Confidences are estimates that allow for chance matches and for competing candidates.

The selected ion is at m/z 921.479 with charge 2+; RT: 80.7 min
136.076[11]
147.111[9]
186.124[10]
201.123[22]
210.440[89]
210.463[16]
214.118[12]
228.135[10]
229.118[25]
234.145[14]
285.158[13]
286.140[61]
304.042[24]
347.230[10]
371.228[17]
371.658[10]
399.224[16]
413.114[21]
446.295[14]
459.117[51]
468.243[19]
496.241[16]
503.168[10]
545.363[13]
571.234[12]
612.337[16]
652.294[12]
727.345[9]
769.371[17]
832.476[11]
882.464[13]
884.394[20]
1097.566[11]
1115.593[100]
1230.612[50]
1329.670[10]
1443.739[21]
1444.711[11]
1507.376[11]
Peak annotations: 1115.59 is y11, 286.14 is b3, 1230.61 is y12, 229.12 is b2, 201.12 is a2, 1443.74 is y14, 371.23 is a4, 612.34 is b6, 399.22 is b4, 496.24 is b5-17, 234.15 is y2, 446.30 is y4, 285.16 is int(GLN), 545.36 is y5, 571.23 is int(PADATD), 214.12 is int(NV), 832.48 is y8, 1097.57 is y11-18, 347.23 is y3, 1329.67 is y13, 186.12 is int(NV-28), 228.14 is int(LN), 147.11 is y1
Peptide call: DLGLNVDPADATDVVLSK
Probability correct: 99%
Modifications: none
Theoretical neutral mass: 1840.9418 Da
Cleavages seen: 12 of 17
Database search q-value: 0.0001
Residues the ladder does not order: D1-L2, P8-D10, A11-D13

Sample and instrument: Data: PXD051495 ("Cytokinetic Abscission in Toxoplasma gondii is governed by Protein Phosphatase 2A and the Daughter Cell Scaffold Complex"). Organism(s): Toxoplasma gondii. Peptides were produced with trypsin as the protease. The mass spectrometer was Q Exactive HF.